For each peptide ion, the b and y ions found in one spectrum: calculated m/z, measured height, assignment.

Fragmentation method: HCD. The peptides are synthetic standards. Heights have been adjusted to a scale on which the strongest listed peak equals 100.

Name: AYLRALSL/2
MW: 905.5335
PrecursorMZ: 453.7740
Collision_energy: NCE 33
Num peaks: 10
132.102 52 y1
219.134 33 y2
235.108 10 b2
504.293 15 b4
559.356 25 y5
575.330 18 b5
672.440 100 y6
688.414 28 b6
775.446 24 b7
835.504 19 y7

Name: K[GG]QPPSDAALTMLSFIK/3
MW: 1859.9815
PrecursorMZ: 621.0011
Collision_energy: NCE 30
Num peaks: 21
147.113 20 y1
260.197 10 y2
371.204 32 b2
384.188 9 b6(2+)
407.265 13 y3
419.706 28 b7(2+)
455.225 19 b8(2+)
494.297 24 y4
511.767 5 b9(2+)
562.291 13 b10(2+)
607.381 41 y5
652.341 10 b5
738.422 53 y6
745.900 20 y14(2+)
767.368 22 b6
838.405 32 b7
839.470 100 y7
909.442 74 b8
952.554 33 y8
1022.527 7 b9
1023.591 13 y9

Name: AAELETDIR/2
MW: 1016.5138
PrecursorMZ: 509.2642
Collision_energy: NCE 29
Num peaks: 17
143.081 75 b2
175.119 14 y1
272.124 57 b3
288.203 74 y2
317.164 2 y5(2+)
373.706 5 y6(2+)
385.208 8 b4
403.230 15 y3
438.227 2 y7(2+)
473.746 2 y8(2+)
504.278 53 y4
514.251 3 b5
615.298 13 b6
633.320 100 y5
746.404 88 y6
875.447 55 y7
946.484 5 y8

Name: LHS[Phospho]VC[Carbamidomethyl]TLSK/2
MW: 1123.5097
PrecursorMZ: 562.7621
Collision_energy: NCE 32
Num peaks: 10
147.113 59 y1
234.145 48 y2
251.150 86 b2
347.229 12 y3
418.149 10 b3
448.277 10 y4
506.220 100 y8(2+)
608.307 15 y5
707.376 14 y6
874.374 49 y7

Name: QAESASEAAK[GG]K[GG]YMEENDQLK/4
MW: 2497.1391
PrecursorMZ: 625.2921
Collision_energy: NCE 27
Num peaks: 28
147.113 28 y1
200.103 15 b2
260.197 8 y2
329.146 9 b3
388.255 7 y3
438.209 5 y7(2+)
487.215 13 b5
503.282 19 y4
503.729 13 y8(2+)
551.935 13 y11(3+)
575.614 20 y12(3+)
585.261 16 y9(2+)
599.293 32 y13(3+)
617.325 50 y5
671.318 40 y15(3+)
694.997 22 y16(3+)
706.330 61 y10(2+)
724.008 45 y17(3+)
746.368 71 y6
767.022 9 y18(3+)
827.399 81 y11(2+)
862.917 82 y12(2+)
875.411 100 y7
898.436 94 y13(2+)
962.957 22 y14(2+)
1006.451 79 y8
1085.508 8 y17(2+)
1169.514 20 y9

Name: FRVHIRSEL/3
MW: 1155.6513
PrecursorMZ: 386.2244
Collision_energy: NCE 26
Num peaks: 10
132.102 59 y1
270.656 25 b4(2+)
304.177 6 b2
403.245 6 b3
405.248 9 b6(2+)
448.764 16 b7(2+)
504.278 34 y4
513.286 100 b8(2+)
540.304 28 b4
617.362 47 y5

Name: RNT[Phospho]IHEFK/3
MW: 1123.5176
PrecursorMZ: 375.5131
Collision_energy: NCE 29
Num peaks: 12
147.113 24 y1
271.151 100 b2
280.645 37 y4(2+)
294.181 27 y2
337.187 11 y5(2+)
351.658 14 b5(2+)
416.179 8 b6(2+)
423.224 17 y3
452.165 3 b3
560.283 39 y4
673.367 2 y5
702.308 3 b5

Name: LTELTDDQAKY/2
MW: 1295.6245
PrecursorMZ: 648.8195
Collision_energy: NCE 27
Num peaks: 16
182.081 42 y1
215.139 60 b2
310.176 31 y2
344.182 30 b3
381.213 11 y3
457.266 9 b4
509.272 12 y4
558.283 9 b10(2+)
592.278 8 y10(2+)
624.299 18 y5
739.326 22 y6
840.373 100 y7
953.457 61 y8
987.463 10 b9
1082.500 77 y9
1183.548 33 y10

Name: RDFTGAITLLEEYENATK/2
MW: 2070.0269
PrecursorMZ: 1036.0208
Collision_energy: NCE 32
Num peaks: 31
147.113 51 y1
248.160 93 y2
272.135 23 b2
319.198 54 y3
433.241 83 y4
488.267 19 b9(2+)
520.251 8 b4
544.809 20 b10(2+)
562.283 36 y5
609.330 26 b11(2+)
648.310 37 b6
673.851 22 b12(2+)
725.346 54 y6
761.394 80 b7
854.389 34 y7
862.442 42 b8
876.926 6 b15(2+)
912.444 54 b16(2+)
962.968 5 b17(2+)
975.526 80 b9
983.432 40 y8
1088.610 100 b10
1096.516 39 y9
1209.600 13 y10
1217.652 74 b11
1310.647 23 y11
1346.695 77 b12
1509.758 25 b13
1638.801 27 b14
1752.844 6 b15
1823.881 6 b16

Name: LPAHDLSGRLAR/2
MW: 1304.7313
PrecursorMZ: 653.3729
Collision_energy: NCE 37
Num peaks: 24
175.119 43 y1
211.144 18 b2
246.156 4 y2
282.181 4 b3
359.240 9 y3
386.743 36 y7(2+)
419.240 4 b4
444.257 4 y8(2+)
474.257 4 b9(2+)
512.786 36 y9(2+)
534.267 21 b5
548.305 20 y10(2+)
572.363 4 y5
596.831 100 y11(2+)
647.351 4 b6
659.395 9 y6
772.479 25 y7
887.506 12 y8
947.506 7 b9
1024.565 5 y9
1060.590 4 b10
1095.602 11 y10
1131.627 5 b11
1192.655 2 y11

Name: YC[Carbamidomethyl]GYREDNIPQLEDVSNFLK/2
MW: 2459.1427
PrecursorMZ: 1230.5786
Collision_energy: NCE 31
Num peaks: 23
147.113 10 y1
260.197 19 y2
407.265 19 y3
521.308 14 y4
608.340 31 y5
707.409 33 y6
822.436 14 y7
877.378 7 b14(2+)
944.357 40 b7
951.478 7 y8
958.989 5 y16(2+)
1027.450 5 b17(2+)
1058.400 24 b8
1064.562 7 y9
1100.984 7 b18(2+)
1157.526 5 b19(2+)
1171.484 100 b9
1289.674 57 y11
1396.595 14 b11
1509.679 10 b12
1516.801 7 y13
1638.722 10 b13
1753.749 17 b14

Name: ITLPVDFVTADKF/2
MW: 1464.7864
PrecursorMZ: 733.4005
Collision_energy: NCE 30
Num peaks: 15
166.086 2 y1
215.139 31 b2
294.181 5 y2
409.208 4 y3
480.245 5 y4
569.793 54 y10(2+)
581.293 16 y5
626.335 23 y11(2+)
680.361 6 y6
827.430 11 y7
942.457 21 y8
1041.525 10 y9
1138.578 100 y10
1251.662 16 y11
1352.710 5 y12

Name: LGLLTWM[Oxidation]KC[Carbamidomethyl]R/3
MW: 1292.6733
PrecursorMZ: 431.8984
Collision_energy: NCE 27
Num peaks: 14
171.113 14 b2
175.119 3 y1
284.197 8 b3
335.150 4 y2
398.683 7 y5(2+)
449.207 29 y6(2+)
463.245 6 y3
505.749 34 y7(2+)
562.291 23 y8(2+)
590.802 100 y9(2+)
610.280 8 y4
796.359 10 y5
897.407 13 y6
1010.491 3 y7